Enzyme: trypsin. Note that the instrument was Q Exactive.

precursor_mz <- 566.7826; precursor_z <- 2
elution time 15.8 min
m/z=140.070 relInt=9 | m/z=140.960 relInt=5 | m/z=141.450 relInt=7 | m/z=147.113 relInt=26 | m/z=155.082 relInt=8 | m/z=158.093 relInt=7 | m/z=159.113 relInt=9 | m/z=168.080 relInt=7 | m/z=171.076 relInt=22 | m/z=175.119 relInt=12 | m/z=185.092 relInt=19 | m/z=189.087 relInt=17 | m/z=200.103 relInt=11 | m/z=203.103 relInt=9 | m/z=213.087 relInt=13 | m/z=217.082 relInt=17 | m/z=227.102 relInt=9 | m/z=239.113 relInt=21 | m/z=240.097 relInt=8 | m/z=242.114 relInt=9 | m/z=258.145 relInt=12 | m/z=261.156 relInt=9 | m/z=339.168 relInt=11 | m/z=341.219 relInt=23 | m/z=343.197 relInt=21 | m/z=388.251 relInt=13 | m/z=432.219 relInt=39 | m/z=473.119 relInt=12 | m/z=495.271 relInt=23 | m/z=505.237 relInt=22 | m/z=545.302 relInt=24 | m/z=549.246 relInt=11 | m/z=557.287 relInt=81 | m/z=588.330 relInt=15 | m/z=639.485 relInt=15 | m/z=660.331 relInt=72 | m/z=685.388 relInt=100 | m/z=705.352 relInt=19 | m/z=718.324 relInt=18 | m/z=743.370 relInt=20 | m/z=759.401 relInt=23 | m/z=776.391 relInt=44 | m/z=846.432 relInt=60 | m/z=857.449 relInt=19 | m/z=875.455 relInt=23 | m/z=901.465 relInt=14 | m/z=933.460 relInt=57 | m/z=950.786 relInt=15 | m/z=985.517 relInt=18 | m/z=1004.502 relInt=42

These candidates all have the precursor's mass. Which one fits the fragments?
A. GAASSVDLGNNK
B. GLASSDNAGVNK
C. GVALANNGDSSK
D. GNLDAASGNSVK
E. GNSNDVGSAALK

A, GAASSVDLGNNK.

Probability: 0.99
Peak identities: 147.113 = y1; 200.103 = b3; 261.156 = y2; 432.219 = y4; 545.302 = y5; 660.331 = y6; 759.401 = y7; 846.432 = y8; 933.460 = y9; 1004.502 = y10